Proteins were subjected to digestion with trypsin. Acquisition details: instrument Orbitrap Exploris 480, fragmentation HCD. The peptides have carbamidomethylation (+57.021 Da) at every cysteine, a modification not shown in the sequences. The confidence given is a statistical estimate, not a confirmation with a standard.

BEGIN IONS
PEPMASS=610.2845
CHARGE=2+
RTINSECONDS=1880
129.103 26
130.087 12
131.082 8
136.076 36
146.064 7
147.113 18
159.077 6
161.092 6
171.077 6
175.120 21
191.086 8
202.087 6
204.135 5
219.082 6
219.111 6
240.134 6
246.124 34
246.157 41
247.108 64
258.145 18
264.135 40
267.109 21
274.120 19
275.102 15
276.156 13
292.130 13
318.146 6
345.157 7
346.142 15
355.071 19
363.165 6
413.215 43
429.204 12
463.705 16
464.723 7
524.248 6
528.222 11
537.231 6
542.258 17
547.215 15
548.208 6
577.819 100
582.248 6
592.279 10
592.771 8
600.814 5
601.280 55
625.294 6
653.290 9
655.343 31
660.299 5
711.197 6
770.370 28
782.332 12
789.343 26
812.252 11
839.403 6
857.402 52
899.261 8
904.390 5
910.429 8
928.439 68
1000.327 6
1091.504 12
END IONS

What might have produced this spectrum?
QYASDLEHEK
Estimated confidence: secure, 99%

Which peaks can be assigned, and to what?
147.113: y_1, 276.156: y_2, 413.215: y_3, 542.258: y_4, 655.343: y_5, 770.370: y_6, 857.402: y_7, 429.204: y_7²⁺, 928.439: y_8, 464.723: y_8²⁺, 1091.504: y_9, 292.130: b_2, 363.165: b_3, 537.231: b_9²⁺, 129.103: y_1-H2O, 130.087: y_1-NH3, 258.145: y_2-H2O, 524.248: y_4-H2O, 910.429: y_8-H2O, 274.120: b_2-H2O, 275.102: b_2-NH3, 345.157: b_3-H2O, 346.142: b_3-NH3, 547.215: b_5-H2O, 660.299: b_6-H2O, 789.343: b_7-H2O, 463.705: b_8-H2O²⁺, 528.222: b_9-H2O²⁺, 264.135: a_2, 601.280: p-H2O²⁺, 131.082: internal-AS-CO, 159.077: internal-AS, 267.109: internal-EH, 136.076: imm. Y